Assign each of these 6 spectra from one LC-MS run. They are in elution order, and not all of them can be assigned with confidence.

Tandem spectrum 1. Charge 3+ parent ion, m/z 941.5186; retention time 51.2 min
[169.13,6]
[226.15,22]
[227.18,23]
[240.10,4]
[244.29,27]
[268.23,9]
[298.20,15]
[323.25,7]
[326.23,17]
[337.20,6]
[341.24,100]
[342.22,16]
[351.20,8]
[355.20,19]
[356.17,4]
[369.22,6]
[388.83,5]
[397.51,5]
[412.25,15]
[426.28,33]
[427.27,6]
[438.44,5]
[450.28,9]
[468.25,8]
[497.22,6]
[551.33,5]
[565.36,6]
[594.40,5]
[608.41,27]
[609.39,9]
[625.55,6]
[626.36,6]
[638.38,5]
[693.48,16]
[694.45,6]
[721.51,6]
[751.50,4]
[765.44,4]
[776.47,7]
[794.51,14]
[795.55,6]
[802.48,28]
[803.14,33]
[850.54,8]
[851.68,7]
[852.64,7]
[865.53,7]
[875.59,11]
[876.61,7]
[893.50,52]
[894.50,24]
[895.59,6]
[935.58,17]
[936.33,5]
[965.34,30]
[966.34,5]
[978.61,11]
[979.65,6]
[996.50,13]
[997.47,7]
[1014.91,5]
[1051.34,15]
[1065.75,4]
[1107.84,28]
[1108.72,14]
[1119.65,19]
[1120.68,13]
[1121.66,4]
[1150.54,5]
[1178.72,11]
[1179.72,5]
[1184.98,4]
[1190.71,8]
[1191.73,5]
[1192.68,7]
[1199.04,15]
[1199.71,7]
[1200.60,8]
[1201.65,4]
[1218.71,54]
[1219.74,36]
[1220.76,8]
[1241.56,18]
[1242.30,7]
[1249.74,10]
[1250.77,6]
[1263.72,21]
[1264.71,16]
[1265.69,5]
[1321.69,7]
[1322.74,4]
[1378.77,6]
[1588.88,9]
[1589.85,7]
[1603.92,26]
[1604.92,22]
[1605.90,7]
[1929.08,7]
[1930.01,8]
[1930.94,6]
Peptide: KPEAPAVTVPEVPQEAAEKEIPVAPPK at M+1 (confidence 0.90); KPEAPAVTVPEVPQ[+0.9840]EAAEKEIPVAPPK (confidence 0.10)
The extra dalton could be deamidation or an isotope peak.
Formula: C128H209N31O40
Calculated monoisotopic mass: 2820.5273 Da
Explained intensity: 69%
Cleavages seen: 19 of 26
Precursor neutral mass: 2821.534 Da (M+1 peak)
Order not shown by the fragments: K1-P2, P5-A6, P10-E11, P13-Q14, A17-E18, P22-V23, P26-K27
Peak labels (best match):
* 226.15 = b2+
* 227.18 = y2-NH3+
* 244.29 = y2+
* 323.25 = y3-H2O+
* 337.20 = b3-H2O+
* 341.24 = y3+
* 355.20 = b3+
* 356.17 = b3+ 13C
* 412.25 = y4+
* 426.28 = b4+
* 427.27 = b4+ 13C
* 594.40 = b6+
* 608.41 = y6+
* 609.39 = y6+ 13C
* 625.55 = y12++
* 693.48 = b7+
* 694.45 = b7+ 13C
* 721.51 = y7+
* 776.47 = b8-H2O+
* 794.51 = b8+
* 795.55 = b8+ 13C
* 802.48 = y15++
* 850.54 = y8+
* 865.53 = a9+
* 875.59 = b9-H2O+
* 893.50 = b9+
* 894.50 = b9+ 13C
* 935.58 = p-H2O+++
* 965.34 = y18++
* 978.61 = y9+
* 979.65 = y9+ 13C
* 1051.34 = b20++
* 1107.84 = b21++
* 1119.65 = b11+
* 1120.68 = b11+ 13C
* 1178.72 = y11+
* 1179.72 = y11+ 13C
* 1190.71 = a12+
* 1199.04 = y23++
* 1200.60 = b12-H2O+
* 1218.71 = b12+
* 1219.74 = b12+ 13C
* 1241.56 = b24++
* 1249.74 = y12+
* 1250.77 = y12+ 13C
* 1378.77 = y13+
* 1603.92 = y15+
* 1604.92 = y15+ 13C
* 1929.08 = y18+
* 1930.01 = y18+ 13C

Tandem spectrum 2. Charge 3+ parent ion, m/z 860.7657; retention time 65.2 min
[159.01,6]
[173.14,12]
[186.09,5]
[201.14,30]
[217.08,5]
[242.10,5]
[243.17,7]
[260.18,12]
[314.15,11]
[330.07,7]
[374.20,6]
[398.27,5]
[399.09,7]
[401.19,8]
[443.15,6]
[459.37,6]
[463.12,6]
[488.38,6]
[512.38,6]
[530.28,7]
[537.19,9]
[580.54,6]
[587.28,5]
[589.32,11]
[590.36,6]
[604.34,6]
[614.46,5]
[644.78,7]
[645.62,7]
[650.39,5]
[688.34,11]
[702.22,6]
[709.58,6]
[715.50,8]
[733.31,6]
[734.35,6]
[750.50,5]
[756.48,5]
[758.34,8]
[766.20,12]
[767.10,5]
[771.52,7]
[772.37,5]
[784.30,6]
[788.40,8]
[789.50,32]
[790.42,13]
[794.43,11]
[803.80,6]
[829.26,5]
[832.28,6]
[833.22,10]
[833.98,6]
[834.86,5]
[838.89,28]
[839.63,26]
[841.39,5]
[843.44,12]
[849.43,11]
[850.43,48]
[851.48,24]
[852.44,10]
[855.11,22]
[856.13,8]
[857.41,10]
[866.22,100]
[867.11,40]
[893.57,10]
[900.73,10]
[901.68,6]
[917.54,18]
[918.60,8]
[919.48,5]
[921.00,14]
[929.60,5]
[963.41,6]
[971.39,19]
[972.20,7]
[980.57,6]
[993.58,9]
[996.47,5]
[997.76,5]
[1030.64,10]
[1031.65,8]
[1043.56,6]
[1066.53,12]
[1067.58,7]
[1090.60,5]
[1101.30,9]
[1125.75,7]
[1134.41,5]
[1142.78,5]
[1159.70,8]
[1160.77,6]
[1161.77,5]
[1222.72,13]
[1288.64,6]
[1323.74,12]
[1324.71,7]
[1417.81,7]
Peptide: AELSEGKC[+31.9898]AELEEELKTVTNNLK (confidence 0.40)
Precursor neutral mass: 2579.275 Da
Peak labels:
* 173.14 = a2+
* 201.14 = b2+
* 243.17 = y2-NH3+
* 260.18 = y2+
* 314.15 = b3+
* 374.20 = y3+
* 401.19 = b4+
* 488.38 = y4+
* 530.28 = b5+
* 587.28 = b6+
* 589.32 = y5+
* 688.34 = y6+
* 709.58 = y12++
* 715.50 = b7+
* 766.20 = y13++
* 771.52 = y7-H2O+
* 789.50 = y7+
* 790.42 = y7+ 13C
* 794.43 = y21+++
* 833.22 = b8-NH3+
* 850.43 = b8+
* 851.48 = b8+ 13C
* 855.11 = p-H2O+++
* 857.41 = y15-NH3++ or y15-H2O++
* 866.22 = y15++
* 917.54 = y8+
* 918.60 = y8+ 13C
* 996.47 = b18++
* 1030.64 = y9+
* 1031.65 = y9+ 13C
* 1090.60 = y19++
* 1159.70 = y10+
* 1160.77 = y10+ 13C
* 1288.64 = y11+
* 1417.81 = y12+

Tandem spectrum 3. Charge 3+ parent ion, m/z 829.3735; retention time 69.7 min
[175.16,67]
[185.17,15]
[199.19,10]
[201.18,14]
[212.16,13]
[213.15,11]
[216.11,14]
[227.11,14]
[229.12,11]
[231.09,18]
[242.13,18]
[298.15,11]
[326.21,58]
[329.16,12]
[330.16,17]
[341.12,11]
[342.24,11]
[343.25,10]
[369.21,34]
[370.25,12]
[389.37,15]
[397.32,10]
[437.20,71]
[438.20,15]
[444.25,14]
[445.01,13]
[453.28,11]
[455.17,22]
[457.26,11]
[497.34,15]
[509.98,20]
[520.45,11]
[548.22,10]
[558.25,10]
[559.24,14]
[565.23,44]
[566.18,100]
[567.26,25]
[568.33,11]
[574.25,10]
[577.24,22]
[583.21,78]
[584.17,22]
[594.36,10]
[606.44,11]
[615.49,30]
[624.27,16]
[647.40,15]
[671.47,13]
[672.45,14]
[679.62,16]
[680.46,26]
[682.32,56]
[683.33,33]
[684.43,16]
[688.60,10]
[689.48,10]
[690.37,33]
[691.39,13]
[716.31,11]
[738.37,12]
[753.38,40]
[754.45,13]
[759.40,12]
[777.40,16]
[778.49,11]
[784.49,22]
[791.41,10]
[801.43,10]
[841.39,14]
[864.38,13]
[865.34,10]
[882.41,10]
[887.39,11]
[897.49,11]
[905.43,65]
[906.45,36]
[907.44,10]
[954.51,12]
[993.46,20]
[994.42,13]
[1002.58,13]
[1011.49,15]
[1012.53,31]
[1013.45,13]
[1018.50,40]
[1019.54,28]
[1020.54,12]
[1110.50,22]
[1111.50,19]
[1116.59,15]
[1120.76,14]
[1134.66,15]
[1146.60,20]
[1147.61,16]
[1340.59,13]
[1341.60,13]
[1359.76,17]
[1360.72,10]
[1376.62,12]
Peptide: KM[+15.9949]DADLSQLQTEVEEAVQEC[+47.9847]R (confidence 0.40)
Precursor neutral mass: 2485.099 Da
Peak labels:
* 175.16 = y1+
* 326.21 = y2+
* 389.37 = b7++
* 437.20 = y3-H2O+
* 444.25 = b4-H2O+
* 453.28 = b8++
* 455.17 = y3+
* 509.98 = b9++
* 559.24 = b5-H2O+
* 566.18 = y4-NH3+
* 567.26 = y4-NH3+ 13C
* 577.24 = b5+
* 583.21 = y4+
* 584.17 = y4+ 13C
* 615.49 = b11-H2O++
* 624.27 = b11++
* 682.32 = y5+
* 690.37 = b6+
* 691.39 = b6+ 13C
* 738.37 = b13++
* 753.38 = y6+
* 754.45 = y6+ 13C
* 759.40 = b7-H2O+
* 777.40 = b7+
* 791.41 = y13++
* 864.38 = y7-H2O+
* 882.41 = y7+
* 887.39 = b8-H2O+
* 905.43 = b8+
* 906.45 = b8+ 13C
* 993.46 = y8-H2O+
* 1011.49 = y8+
* 1018.50 = b9+
* 1019.54 = b9+ 13C
* 1110.50 = y9+
* 1111.50 = y9+ 13C
* 1146.60 = b10+
* 1147.61 = b10+ 13C
* 1340.59 = y11+
* 1341.60 = y11+ 13C
* 1376.62 = b12+

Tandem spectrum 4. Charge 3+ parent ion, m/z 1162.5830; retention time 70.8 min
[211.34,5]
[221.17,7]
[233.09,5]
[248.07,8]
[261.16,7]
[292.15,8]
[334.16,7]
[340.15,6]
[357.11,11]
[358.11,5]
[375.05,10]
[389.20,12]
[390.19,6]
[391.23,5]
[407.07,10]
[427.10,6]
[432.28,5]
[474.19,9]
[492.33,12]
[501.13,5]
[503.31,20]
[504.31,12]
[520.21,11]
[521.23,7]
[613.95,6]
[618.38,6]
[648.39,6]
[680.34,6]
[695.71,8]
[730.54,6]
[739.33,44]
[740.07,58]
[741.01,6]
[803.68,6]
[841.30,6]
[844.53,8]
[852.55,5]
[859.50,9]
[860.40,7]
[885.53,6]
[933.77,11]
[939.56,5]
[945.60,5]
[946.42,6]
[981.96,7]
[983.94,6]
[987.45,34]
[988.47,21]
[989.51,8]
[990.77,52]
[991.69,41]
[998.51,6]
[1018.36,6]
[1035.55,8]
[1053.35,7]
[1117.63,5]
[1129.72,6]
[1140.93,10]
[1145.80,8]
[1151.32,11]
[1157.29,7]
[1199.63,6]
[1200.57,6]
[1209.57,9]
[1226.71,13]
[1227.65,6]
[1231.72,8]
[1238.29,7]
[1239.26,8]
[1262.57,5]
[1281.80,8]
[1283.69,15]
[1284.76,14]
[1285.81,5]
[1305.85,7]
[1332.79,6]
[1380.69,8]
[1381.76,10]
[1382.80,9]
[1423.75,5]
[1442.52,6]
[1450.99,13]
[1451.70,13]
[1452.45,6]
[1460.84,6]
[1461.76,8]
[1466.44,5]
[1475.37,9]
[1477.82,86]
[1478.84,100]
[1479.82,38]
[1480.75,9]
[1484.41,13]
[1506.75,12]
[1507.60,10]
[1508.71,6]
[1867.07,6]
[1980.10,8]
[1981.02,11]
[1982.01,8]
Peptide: no reliable match
Precursor neutral mass: 3484.727 Da

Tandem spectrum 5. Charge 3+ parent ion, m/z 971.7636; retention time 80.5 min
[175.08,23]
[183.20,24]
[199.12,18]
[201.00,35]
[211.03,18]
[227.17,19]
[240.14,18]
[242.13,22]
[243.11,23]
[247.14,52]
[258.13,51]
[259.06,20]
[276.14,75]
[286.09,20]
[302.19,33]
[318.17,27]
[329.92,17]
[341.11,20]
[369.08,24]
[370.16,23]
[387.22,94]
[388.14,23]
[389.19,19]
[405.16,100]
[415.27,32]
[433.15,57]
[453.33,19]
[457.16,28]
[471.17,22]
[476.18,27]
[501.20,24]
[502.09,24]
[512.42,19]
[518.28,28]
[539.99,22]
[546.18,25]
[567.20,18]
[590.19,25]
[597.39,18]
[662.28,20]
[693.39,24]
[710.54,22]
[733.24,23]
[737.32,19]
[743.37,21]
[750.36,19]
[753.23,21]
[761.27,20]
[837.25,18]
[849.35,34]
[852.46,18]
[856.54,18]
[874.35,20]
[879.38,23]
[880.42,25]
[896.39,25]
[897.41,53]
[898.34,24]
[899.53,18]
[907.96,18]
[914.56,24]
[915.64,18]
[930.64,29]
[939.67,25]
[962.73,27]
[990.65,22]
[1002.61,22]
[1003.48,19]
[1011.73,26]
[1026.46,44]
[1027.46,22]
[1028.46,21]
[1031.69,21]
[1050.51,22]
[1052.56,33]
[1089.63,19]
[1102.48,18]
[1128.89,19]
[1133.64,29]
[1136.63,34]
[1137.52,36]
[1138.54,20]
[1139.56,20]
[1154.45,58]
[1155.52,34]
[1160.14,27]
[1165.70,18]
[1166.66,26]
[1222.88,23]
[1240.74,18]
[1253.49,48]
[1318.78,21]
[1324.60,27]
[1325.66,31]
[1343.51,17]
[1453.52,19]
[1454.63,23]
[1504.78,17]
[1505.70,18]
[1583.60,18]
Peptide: MDADLSQLQTEVEEAVQEC[+47.9847]RNAEEK (confidence 0.40)
Precursor neutral mass: 2912.269 Da
Peak labels:
* 247.14 = b2+
* 258.13 = y2-H2O+
* 276.14 = y2+
* 318.17 = b3+
* 387.22 = y3-H2O+
* 405.16 = y3+
* 433.15 = b4+
* 476.18 = y4+
* 518.28 = a5+
* 546.18 = b5+
* 590.19 = y5+
* 761.27 = b7+ or y19+++
* 874.35 = b8+
* 879.38 = y7-H2O+
* 880.42 = b16++ or y7-NH3+
* 897.41 = y7+
* 898.34 = y7+ 13C
* 1002.61 = b9+
* 1026.46 = y8+
* 1027.46 = y8+ 13C
* 1154.45 = y9+
* 1155.52 = y9+ 13C
* 1253.49 = y10+
* 1324.60 = y11+

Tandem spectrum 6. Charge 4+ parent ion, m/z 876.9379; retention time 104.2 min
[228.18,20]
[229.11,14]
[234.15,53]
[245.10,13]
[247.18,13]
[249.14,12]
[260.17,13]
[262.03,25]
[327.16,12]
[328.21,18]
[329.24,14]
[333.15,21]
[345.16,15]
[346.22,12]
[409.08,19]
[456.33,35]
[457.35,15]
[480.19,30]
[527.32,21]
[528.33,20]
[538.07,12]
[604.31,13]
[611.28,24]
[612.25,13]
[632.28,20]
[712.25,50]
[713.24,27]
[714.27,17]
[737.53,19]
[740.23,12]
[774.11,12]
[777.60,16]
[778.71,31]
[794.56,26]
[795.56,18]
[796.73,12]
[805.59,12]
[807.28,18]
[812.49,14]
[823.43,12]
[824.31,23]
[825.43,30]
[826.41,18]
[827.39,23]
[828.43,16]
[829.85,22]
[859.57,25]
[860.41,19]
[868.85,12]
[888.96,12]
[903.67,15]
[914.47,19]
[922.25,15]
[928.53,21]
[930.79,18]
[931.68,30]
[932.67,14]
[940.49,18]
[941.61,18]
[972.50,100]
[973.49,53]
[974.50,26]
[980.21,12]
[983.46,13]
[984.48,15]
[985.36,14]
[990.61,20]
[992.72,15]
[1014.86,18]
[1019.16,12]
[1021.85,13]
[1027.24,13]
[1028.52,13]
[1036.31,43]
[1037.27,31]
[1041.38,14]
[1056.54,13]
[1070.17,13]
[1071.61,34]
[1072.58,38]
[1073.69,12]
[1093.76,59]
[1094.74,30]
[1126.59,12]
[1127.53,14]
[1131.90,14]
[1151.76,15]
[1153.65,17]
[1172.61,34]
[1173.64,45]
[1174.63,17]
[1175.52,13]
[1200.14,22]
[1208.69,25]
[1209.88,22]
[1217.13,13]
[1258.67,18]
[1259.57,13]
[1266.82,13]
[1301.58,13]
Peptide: LNVKNEELDAMMKEASGPINFTVFLTMFGEK at M+1 (confidence 0.65); LN[+0.9840]VKNEELDAMMKEASGPINFTVFLTMFGEK (confidence 0.15); LNVKN[+0.9840]EELDAMMKEASGPINFTVFLTMFGEK (confidence 0.05)
Precursor neutral mass: 3503.722 Da (M+1 peak)
Peak labels (best match):
* 228.18 = b2+
* 327.16 = b3+
* 333.15 = y3+
* 480.19 = y4+
* 611.28 = y5+
* 612.25 = y5+ 13C
* 712.25 = y6+
* 713.24 = y6+ 13C
* 823.43 = b14++
* 825.43 = y7+
* 826.41 = y7+ 13C
* 827.39 = b7+
* 828.43 = b7+ 13C
* 940.49 = b8+
* 972.50 = y8+
* 973.49 = y8+ 13C
* 1036.31 = b19++
* 1071.61 = y9+
* 1126.59 = b10+
* 1172.61 = y10+
* 1217.13 = b22++
* 1266.82 = b23++

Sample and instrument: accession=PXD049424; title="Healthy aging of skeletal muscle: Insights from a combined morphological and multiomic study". The sample was taken from Homo sapiens. Sample details: material: skeletal muscle biopsy; clinical group: healthy (no neuromuscular disorder); extract: whole tissue protein lysate, tryptic digest. The proteins had been digested by trypsin. Recorded with HCD fragmentation (instrument: Orbitrap Fusion Lumos). The fragment scans are low resolution (about ±0.5 m/z).